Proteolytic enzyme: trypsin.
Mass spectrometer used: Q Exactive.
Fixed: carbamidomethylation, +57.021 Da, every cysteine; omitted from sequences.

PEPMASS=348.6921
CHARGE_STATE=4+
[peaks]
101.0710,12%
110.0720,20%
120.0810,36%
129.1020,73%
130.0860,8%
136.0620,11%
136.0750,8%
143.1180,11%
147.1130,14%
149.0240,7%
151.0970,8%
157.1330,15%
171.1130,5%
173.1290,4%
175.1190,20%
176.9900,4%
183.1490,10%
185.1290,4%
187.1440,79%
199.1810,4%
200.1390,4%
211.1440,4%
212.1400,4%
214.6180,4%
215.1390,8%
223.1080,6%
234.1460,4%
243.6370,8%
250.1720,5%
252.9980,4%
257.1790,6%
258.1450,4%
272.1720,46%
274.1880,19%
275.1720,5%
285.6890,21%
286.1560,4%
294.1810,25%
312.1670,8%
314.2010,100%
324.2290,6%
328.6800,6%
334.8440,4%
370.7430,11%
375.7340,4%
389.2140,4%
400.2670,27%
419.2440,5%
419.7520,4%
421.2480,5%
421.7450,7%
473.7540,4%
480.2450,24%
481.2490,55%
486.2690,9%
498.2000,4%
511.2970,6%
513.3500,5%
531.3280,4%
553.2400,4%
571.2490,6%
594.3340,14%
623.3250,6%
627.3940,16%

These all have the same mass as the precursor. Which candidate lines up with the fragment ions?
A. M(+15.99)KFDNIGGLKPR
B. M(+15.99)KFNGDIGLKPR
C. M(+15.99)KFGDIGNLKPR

A, which is M(+15.99)KFDNIGGLKPR.

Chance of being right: 0.99
Peaks accounted for:
imm. F	120.0810
y1	175.1190
b2-CH4SO	212.1400
y4++	257.1790
y2	272.1720
y5++	285.6890
y6++	314.2010
y7++	370.7430
y3	400.2670
y4	513.3500
y6	627.3940